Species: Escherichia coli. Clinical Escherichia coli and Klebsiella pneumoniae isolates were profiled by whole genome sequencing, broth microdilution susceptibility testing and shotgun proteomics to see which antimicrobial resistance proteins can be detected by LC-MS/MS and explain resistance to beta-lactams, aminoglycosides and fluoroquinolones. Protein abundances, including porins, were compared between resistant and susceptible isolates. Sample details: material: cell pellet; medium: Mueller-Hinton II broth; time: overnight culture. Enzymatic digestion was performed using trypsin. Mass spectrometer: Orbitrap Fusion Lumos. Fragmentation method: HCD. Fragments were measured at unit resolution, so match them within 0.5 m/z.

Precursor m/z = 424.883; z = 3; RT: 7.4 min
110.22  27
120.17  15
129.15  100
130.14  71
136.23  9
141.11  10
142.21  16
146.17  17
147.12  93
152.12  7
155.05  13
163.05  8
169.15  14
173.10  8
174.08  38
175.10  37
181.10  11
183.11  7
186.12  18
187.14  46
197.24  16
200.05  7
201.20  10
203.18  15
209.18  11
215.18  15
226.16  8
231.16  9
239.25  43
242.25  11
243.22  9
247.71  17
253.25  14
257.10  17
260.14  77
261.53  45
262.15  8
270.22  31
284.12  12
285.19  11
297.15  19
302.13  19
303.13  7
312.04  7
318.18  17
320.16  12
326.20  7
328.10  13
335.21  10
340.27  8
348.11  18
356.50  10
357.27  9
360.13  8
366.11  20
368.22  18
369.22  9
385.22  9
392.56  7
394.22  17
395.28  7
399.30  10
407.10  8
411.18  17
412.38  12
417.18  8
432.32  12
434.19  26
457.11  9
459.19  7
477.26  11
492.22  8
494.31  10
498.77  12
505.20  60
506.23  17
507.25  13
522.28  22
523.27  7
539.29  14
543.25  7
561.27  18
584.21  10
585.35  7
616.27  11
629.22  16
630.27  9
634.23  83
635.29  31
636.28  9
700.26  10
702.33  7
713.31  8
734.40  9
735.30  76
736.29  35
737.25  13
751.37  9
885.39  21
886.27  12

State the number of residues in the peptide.
The peptide has 11 residues.

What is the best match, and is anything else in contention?
KGQAHW[Trp->Kynurenin]EGDIK (0.90)

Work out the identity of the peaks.
110.22  Imm-H
129.15  y1-H2O
147.12  y1
186.12  b2
260.14  y2
261.53  b5 2+
297.15  b3-NH3 or y7 3+
368.22  b4-NH3
385.22  b4
432.32  y4
522.28  b5
523.27  b5 iso1
543.25  y5-H2O
561.27  y5
751.37  y6

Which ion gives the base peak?
m/z 129.15 is identified as y1-H2O, representing the last residue (K), charge 1+ after loss of water.

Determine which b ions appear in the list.
b2, b4 and b5.

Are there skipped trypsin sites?
The number of missed sites is 1: after K1.